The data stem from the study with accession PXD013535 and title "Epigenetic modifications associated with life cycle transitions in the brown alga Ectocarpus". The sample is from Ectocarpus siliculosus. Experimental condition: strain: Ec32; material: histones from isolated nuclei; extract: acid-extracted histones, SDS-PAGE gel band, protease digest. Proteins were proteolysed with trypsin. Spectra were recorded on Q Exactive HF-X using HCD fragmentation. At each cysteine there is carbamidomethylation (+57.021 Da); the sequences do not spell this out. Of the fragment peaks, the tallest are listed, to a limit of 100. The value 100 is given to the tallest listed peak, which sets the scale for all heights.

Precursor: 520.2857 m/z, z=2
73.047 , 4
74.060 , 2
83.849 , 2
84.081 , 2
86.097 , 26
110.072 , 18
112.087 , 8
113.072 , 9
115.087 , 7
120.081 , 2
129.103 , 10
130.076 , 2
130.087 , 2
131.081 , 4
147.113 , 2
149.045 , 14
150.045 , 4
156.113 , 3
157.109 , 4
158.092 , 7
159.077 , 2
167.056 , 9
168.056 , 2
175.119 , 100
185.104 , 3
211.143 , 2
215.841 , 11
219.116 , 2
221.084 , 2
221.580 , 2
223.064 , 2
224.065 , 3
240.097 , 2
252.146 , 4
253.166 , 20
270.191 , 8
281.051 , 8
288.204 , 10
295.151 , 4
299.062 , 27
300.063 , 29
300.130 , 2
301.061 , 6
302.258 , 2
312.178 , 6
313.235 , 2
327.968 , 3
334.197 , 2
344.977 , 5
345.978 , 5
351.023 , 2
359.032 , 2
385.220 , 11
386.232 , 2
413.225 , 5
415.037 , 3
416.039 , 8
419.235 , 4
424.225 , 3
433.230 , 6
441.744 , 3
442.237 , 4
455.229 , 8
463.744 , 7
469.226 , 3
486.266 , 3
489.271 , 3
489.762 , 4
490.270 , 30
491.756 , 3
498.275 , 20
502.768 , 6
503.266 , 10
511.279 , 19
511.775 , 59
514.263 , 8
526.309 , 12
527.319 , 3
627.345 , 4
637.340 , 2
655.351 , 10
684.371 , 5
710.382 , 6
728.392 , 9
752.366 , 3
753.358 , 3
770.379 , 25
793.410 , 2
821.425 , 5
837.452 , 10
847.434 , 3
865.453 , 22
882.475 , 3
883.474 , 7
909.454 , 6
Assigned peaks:
- 175.119: y1
- 511.775: prec-NH3^2
- 86.097: Imm-L/I
- 770.379: y6
- 865.453: b7
- 253.166: b2-NH3
- 511.279: prec-H2O^2
- 110.072: Imm-H
- 526.309: y4
- 385.220: b3
- 655.351: y5
- 837.452: a7
- 728.392: b6
- 455.229: y7-NH3^2
- 514.263: b4
- 270.191: b2
- 112.087: Imm-R-NH3
- 158.092: y1-NH3
- 463.744: y7^2
- 909.454: y7-NH3
- 433.230: b7^2
- 312.178: y2
- 710.382: b6-H2O
- 413.225: y3
- 627.345: b5
- 157.109: y1-H2O
- 295.151: y2-NH3
- 753.358: y6-NH3
- 752.366: y6-H2O
- 424.225: b7-H2O^2
- 847.434: b7-H2O
- 486.266: a4
- 637.340: y5-H2O
- 74.060: Imm-T
Best candidate: IRDELTHR
Match confidence: 99%
Alternative assignments: n/a
Chemical formula: C43H74N16O14 | Calculated mass: 1038.5570 Da | Error: -0.2 ppm | Bonds covered: 7 of 7 | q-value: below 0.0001 | Species: Ectocarpus siliculosus | Observed mass: 1038.557 Da